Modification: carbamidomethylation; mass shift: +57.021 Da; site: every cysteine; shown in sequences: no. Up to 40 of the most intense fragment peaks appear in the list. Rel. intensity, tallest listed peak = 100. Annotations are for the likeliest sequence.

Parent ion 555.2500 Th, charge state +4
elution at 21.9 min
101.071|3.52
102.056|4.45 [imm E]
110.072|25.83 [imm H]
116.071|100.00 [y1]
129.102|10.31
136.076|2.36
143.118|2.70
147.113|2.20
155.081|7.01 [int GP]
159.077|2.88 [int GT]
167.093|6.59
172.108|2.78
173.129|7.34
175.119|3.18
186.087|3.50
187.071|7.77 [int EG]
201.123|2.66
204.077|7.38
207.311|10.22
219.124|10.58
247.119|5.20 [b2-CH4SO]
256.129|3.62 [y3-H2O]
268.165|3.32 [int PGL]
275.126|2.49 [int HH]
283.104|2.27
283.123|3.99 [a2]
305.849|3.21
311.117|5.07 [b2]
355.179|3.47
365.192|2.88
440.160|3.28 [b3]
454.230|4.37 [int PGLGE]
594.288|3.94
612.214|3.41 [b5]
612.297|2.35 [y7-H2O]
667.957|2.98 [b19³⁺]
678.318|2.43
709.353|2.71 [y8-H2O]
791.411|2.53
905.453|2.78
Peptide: [Delta:H(2)C(2)]-M[Oxidation]HEGDEGPGHHHKPGLGEGTP
Estimated probability: 0.30
Alternative assignments: [Delta:H(2)C(2)]-MH[Oxidation]EGDEGPGHHHKPGLGEGTP, probability 0.05
The peaks do not settle the modification site.
Observed mass: 2216.971 Da

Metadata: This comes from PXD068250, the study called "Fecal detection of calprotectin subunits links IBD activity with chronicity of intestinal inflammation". The sample was taken from Homo sapiens. Protein digestion was performed with trypsin. Peptides were fragmented with HCD and the spectra were recorded on Orbitrap Eclipse.